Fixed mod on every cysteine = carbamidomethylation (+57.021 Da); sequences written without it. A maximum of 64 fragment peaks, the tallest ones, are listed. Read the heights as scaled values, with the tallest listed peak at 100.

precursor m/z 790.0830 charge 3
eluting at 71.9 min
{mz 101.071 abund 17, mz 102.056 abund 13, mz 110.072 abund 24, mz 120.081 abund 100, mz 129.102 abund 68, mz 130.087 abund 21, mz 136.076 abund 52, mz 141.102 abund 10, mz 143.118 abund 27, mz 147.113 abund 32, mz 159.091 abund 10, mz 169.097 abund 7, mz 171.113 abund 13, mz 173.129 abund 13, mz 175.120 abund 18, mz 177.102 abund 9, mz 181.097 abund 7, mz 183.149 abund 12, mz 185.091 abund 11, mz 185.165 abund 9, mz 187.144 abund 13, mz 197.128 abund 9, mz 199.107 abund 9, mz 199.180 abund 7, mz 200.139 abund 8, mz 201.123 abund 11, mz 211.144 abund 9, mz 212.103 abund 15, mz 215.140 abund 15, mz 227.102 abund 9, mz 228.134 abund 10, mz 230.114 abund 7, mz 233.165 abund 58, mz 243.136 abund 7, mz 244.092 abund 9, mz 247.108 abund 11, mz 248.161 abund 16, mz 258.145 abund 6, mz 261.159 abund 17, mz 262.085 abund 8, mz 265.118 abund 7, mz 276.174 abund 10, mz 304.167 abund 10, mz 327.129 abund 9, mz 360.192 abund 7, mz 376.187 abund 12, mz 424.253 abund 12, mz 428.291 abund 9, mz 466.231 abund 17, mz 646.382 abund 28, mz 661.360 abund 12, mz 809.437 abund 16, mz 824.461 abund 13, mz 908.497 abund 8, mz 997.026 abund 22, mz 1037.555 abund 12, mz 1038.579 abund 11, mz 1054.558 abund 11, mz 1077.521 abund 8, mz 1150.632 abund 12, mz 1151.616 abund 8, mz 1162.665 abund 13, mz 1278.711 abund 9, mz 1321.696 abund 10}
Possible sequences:
#1 LFDPNDSSTLKLEVYPTSLTK | secure, 99%
Mods: none | Chemical formula: C107H170N24O36 | Precursor mass error: +2.6 ppm | Matched intensity: 63% | Source protein: UDP-glucuronosyltransferase 2B10 (UGT2B10, P36537)
Marked peaks:
* 102.056 = E immonium
* 120.081 = F immonium
* 129.102 = y1-H2O
* 130.087 = y1-NH3
* 136.076 = Y immonium
* 147.113 = y1
* 171.113 = int(PT-CO)
* 173.129 = int(SL-CO)
* 181.097 = int(PT-H2O)
* 187.144 = int(TL-CO)
* 197.128 = int(TL-H2O)
* 199.107 = int(PT)
* 201.123 = int(SL)
* 212.103 = int(PN)
* 215.140 = int(TL)
* 233.165 = a2
* 243.136 = int(LE)
* 248.161 = y2
* 261.159 = b2
* 327.129 = int(DPN)
* 360.192 = int(VYP)
* 376.187 = b3
* 646.382 = y6
* 809.437 = y7
* 908.497 = y8
* 997.026 = y18²⁺
* 1037.555 = y9
* 1054.558 = y19²⁺
* 1150.632 = y10
* 1278.711 = y11

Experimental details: Organism: Homo sapiens. Recorded for this sample: material: liver tissue; method: LC-MS/MS, Q Exactive HF. MS2 fragmentation method: HCD.